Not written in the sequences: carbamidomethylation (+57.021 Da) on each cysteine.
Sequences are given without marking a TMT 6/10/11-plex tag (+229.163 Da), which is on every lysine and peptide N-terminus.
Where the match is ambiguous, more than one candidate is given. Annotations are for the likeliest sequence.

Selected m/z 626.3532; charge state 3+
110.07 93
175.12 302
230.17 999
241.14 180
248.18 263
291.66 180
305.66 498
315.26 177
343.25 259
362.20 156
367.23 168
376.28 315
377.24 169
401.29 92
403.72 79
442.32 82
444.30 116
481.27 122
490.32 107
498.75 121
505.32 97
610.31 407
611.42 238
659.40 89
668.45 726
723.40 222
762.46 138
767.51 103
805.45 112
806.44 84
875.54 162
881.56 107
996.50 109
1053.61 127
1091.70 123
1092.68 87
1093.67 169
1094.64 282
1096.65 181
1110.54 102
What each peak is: y1 +R at 175.12 | y3 +IL at 401.29 | y5 +PL at 611.42 | y6 +G at 668.45 | y7 +V at 767.51 | y8 +N at 881.56 | y10 +GD at 1053.61 | b1 +H at 367.23 | b2 +N at 481.27 | b2^2+ at 241.14 | b3 +E at 610.31 | b3^2+ at 305.66 | b4 +L at 723.40 | b4^2+ at 362.20 | b7 +TGD at 996.50 | b7^2+ at 498.75 | b8 +N at 1110.54 | b5-H2O at 806.44 | b5-H2O^2+ at 403.72 | H immonium at 110.07 | tag ion at 230.17
Putative IDs:
1. HNELTGDNVGPLILR	almost certain, 99%
Modified residues: only the fixed ones
Molecular formula: C79[13C]4H138N23[15N]O25
Theoretical neutral mass: 1876.0370 Da
Error: +0.4 ppm
Explained intensity: 62%
Backbone bonds with an ion: 11 of 14
Protein: CDGSH iron-sulfur domain-containing protein 2 (Cisd2, A0ABK0LB68)
Residues: 117-131

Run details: organism=Rattus norvegicus. The sample: strain: INS-1E; material: cell lysate; medium: Krebs-Ringer bicarbonate HEPES buffer; multiplexed conditions: high glucose 16.7 mM and low glucose 2.5 mM at 5, 30 and 60 min. Digestion: trypsin. MS used: LTQ Orbitrap Elite.